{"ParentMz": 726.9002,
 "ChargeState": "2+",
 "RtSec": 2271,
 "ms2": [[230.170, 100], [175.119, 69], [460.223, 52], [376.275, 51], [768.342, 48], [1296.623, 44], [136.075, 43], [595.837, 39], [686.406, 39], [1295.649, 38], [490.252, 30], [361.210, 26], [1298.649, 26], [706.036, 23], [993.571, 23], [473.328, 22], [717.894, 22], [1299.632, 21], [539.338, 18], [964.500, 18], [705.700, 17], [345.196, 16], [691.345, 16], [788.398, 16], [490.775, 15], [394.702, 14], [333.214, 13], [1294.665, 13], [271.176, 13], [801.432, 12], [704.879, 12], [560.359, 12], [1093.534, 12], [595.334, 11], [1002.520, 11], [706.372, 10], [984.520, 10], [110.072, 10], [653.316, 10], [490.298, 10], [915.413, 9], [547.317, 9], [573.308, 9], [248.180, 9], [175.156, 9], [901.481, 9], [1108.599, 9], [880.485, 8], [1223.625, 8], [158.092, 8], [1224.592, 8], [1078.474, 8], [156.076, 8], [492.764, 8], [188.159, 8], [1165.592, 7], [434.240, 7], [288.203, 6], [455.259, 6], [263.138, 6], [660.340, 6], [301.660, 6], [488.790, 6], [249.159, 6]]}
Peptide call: [TMT6plex]-DDLSQLTYIR [99%]
Monoisotopic mass: 1451.7823 Da; Precursor error: +2.4 ppm; Explained intensity: 37%; Bond coverage: 9 of 9; Observed mass: 1451.786 Da; Order taken from the database: none
Marked peaks: immonium Y = 136.08, y1-NH3+ = 158.09, y1+ = 175.12, intact tag = 230.17, y2-NH3+ = 271.18, y2+ = 288.20, b1+ = 345.20, y3-NH3+ = 434.24, b2+ = 460.22, b3+ = 573.31, b4+ = 660.34, p-H2O++ = 717.89, b5+ = 788.40, y7+ = 880.49, b6+ = 901.48, b7-H2O+ = 984.52, y8+ = 993.57, b7+ = 1002.52, y9+ = 1108.60, b8+ = 1165.59
Probable co-eluting peptide: [TMT6plex]-MEYDFYK[TMT6plex], 2+, precursor 727.38. Ions: y1+ = 376.28, b2+ = 490.25, y2+ = 539.34, b3+ = 653.32, y3+ = 686.41, b4+ = 768.34, y4+ = 801.43, b5+ = 915.41, y5+ = 964.50, b6+ = 1078.47, y6+ = 1093.53

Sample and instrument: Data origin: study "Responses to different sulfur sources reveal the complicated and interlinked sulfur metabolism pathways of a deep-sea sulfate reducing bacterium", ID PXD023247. organism=Oceanidesulfovibrio marinus. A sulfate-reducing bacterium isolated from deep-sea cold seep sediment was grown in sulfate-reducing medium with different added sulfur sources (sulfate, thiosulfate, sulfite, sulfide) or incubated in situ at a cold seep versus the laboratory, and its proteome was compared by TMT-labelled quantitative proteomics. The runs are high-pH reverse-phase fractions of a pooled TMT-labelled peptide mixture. Recorded for this sample: run type: fraction series; strain: CS1; material: cells. The digestion used trypsin. The instrument was Q Exactive Plus, and the fragmentation method was HCD.